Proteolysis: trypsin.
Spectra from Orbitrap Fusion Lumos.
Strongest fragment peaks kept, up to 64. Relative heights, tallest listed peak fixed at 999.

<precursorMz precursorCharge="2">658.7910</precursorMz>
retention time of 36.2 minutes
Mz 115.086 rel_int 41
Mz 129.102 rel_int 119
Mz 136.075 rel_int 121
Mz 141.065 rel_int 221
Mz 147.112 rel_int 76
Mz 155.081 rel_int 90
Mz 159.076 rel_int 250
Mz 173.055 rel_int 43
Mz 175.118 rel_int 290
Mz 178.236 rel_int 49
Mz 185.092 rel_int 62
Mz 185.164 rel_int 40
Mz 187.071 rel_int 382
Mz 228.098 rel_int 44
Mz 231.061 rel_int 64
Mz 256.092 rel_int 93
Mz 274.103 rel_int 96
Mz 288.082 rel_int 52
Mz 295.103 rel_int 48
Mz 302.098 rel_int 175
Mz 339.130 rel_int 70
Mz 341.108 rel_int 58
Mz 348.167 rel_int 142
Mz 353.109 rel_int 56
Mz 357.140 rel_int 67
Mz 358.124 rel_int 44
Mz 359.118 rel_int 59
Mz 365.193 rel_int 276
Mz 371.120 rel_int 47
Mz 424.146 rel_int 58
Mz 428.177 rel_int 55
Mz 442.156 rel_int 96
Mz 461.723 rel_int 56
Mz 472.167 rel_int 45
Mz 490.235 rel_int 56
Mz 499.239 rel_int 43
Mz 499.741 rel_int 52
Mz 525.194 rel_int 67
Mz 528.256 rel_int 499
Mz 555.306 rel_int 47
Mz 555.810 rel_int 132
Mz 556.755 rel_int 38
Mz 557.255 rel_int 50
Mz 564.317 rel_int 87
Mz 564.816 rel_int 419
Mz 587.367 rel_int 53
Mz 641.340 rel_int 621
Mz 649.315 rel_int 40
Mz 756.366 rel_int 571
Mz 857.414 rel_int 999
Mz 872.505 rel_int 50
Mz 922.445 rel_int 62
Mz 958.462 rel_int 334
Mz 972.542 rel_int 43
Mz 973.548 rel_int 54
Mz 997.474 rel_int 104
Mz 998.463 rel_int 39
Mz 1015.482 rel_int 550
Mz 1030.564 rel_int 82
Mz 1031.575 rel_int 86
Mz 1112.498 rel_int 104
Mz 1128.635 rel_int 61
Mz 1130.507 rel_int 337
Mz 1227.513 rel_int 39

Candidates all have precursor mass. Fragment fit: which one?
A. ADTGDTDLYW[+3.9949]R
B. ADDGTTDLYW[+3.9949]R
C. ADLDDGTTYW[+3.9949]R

Answer B: ADDGTTDLYW[+3.9949]R. Matching b and y ions: 8 for A, 12 for B and 5 for C.

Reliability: fairly high
Marked peaks:
136.075 immonium Y
159.076 a2
173.055 int. DG
175.118 y1
187.071 b2
231.061 int. DD
274.103 a3
288.082 int. DDG
302.098 b3
341.108 b4-H2O
348.167 y2-NH3
359.118 b4
365.193 y2
442.156 b5-H2O
499.239 y8-H2O²⁺
499.741 y8-H2O²⁺ M+1
528.256 y3
556.755 y9-H2O²⁺
557.255 y9-H2O²⁺ M+1
641.340 y4
756.366 y5
857.414 y6
958.462 y7
997.474 y8-H2O
998.463 y8-NH3
1015.482 y8
1112.498 y9-H2O
1130.507 y9